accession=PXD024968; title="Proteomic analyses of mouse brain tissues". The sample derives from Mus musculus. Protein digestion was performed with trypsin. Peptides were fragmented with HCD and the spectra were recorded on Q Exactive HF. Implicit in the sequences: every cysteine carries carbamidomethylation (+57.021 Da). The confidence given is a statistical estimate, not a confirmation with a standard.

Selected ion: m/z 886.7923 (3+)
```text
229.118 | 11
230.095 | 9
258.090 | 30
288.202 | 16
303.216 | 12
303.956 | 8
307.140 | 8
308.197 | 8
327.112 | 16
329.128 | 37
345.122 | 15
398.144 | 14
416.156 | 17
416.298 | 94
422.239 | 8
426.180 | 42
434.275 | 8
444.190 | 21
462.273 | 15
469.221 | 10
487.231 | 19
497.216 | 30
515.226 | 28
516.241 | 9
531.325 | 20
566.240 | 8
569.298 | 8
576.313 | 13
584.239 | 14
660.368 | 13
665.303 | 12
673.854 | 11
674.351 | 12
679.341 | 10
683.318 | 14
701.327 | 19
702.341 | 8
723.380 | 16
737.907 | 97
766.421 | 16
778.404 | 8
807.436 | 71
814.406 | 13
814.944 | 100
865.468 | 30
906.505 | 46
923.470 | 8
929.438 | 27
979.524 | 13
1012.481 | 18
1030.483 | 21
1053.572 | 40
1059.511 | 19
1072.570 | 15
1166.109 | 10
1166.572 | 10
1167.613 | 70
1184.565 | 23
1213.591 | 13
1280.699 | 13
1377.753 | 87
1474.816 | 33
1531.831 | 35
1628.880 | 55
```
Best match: APCSVSVLDTPGPPINFVFEDIRK - high, 98%
PTMs: only the fixed ones | Formula: C120H188N30O36S | Theoretical neutral mass: 2657.3523 Da | Error: +1.0 ppm | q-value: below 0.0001 | From protein: Titin (Ttn, A2ASS6) | Protein's organism: Mus musculus | Precursor neutral mass: 2657.355 Da | Residues whose order the peaks leave open: A1-C3, S6-V7, R23-K24
Ion assignments:
y14++	814.944
y12++	737.907
y3	416.298
y11	1377.753
y6	807.436
y9	1167.613
y14	1628.880
y7	906.505
y8	1053.572
b3	329.128
y13	1531.831
y12	1474.816
y15++	865.468
b5-H2O	497.216
PC internal	258.090
b5	515.226
b9	929.438
b12	1184.565
PCSV internal	444.190
b10	1030.483
y4	531.325
a5	487.231
b7	701.327
b10-H2O	1012.481
b4	416.156
PCS-H2O internal	327.112
y13++	766.421
PCS internal	345.122
PGPPI internal	462.273
y19++	1072.570
b7-H2O	683.318
y10	1280.699
y5	660.368
y17++	979.524
b8	814.406
PGPPIN internal	576.313
y2	303.216
LD internal	229.118
PC-CO internal	230.095
PPI internal	308.197
PPIN internal	422.239